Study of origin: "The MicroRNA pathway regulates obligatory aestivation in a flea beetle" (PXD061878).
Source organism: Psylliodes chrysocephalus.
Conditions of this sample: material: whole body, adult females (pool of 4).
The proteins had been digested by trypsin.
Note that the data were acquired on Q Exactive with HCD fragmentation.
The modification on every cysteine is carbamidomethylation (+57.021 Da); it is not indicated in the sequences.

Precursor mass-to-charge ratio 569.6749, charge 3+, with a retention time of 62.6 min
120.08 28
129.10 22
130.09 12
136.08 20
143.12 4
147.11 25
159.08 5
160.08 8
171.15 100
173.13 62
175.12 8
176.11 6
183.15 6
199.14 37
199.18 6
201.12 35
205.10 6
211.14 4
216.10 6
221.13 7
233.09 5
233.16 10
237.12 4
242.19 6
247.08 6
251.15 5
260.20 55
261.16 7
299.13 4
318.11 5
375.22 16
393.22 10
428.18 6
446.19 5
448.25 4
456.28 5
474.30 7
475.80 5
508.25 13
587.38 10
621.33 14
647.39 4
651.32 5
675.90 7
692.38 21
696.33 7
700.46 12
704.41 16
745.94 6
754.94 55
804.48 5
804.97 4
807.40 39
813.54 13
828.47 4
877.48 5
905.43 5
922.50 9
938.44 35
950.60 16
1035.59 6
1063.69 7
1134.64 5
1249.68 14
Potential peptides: {"VVTGGTELHLLLVDLK": "99%"}
Modifications: none | Chemical formula: C78H135N19O23 | Calculated mass: 1705.9978 Da | Error: +3.0 ppm | Intensity explained: 61% | Protein match: Serine hydroxymethyltransferase (PSYICH_LOCUS1901, A0A9P0CFD9) | Residues: 368-383 | Species: Psylliodes chrysocephalus | Neutral mass: 1706.003 Da
Fragment annotation:
m/z 171.15: a2
m/z 173.13: internal VT-CO
m/z 754.94: y14++
m/z 260.20: y2
m/z 199.14: b2
m/z 201.12: internal VT
m/z 147.11: y1
m/z 129.10: y1-H2O
m/z 375.22: y3
m/z 704.41: y13++
m/z 950.60: y8
m/z 813.54: y7
m/z 130.09: y1-NH3
m/z 700.46: y6
m/z 587.38: y5
m/z 474.30: y4
m/z 1063.69: y9
m/z 675.90: y12++
m/z 242.19: y2-H2O
m/z 745.94: y14-H2O++
m/z 216.10: internal TGG
m/z 251.15: internal LH
m/z 159.08: internal TG
m/z 475.80: y8++
m/z 804.48: y15++
m/z 456.28: y4-H2O
m/z 647.39: y11++